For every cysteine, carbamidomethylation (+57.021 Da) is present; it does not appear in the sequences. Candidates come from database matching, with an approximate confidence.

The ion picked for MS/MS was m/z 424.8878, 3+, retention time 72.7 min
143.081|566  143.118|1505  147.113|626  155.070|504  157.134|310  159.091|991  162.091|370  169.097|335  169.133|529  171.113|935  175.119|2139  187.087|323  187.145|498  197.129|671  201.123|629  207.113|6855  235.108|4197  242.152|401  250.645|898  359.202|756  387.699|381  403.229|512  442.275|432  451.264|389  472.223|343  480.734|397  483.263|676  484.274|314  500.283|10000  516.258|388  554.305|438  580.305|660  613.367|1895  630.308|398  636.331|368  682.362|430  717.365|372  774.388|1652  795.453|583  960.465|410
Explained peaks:
* 175.119 = y1 +R
* 451.264 = y3 +YL
* 580.305 = y4 +E
* 717.365 = y5 +H
* 774.388 = y6 +G
* 387.699 = y6^2
* 960.465 = y7 +W
* 480.734 = y7^2
* 516.258 = y8^2 +A
* 143.081 = b2 +AA
* 242.152 = b3 +V
* 472.223 = y7-NH3^2
* 159.091 = imm(W)
First choice: AAVAWGHEYLR
Conf.: confident
Lower-ranked matches: none close
PTMs: none
Error: +0.4 ppm
Matched intensity: 20%
Cleavages seen: 8 of 10
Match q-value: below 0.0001
Order not shown by the fragments: Y9-L10

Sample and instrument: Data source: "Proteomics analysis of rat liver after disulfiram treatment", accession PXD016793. The origin of the sample is Rattus norvegicus. The sample: strain: Sprague-Dawley; material: liver; treatment: none (standard diet alone); dose: 0 mg/kg body weight; medium: standard diet; time: 12 weeks. Enzymatic digestion was performed using trypsin. Fragment spectra were generated by HCD and measured on Q Exactive.